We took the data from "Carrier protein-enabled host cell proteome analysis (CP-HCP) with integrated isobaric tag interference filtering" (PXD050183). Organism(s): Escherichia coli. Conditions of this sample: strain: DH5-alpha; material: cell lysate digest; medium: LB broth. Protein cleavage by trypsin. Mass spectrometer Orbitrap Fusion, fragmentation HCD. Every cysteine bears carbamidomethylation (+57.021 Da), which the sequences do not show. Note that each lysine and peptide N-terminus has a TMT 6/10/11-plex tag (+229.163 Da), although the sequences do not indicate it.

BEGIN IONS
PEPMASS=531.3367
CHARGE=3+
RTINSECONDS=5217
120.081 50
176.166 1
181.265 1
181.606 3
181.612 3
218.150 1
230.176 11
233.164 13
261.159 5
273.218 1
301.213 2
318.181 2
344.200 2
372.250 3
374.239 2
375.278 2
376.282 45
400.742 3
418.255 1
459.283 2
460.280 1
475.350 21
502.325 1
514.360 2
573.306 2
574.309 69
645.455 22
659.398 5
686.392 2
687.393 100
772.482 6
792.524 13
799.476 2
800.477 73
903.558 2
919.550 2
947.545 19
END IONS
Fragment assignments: 376.282 y_1; 475.350 y_2; 645.455 y_4; 792.524 y_5; 301.213 b_1; 372.250 b_2; 459.283 b_3; 574.309 b_4; 687.393 b_5; 800.477 b_6; 947.545 b_7; 514.360 y_3-H2O; 273.218 a_1; 659.398 a_5; 772.482 a_6; 919.550 a_7; 120.081 Imm-F
Candidate: AASDLIFLGVK (prob. 99%)
Modified residues: only the fixed ones
Elemental formula: C69[13C]8H128N14[15N]2O19
Precursor error: +8.3 ppm
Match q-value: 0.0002
From protein: Malate synthase G (glcB, P37330)
Location: 692-702
Order not fixed by the main ion series: L8-G9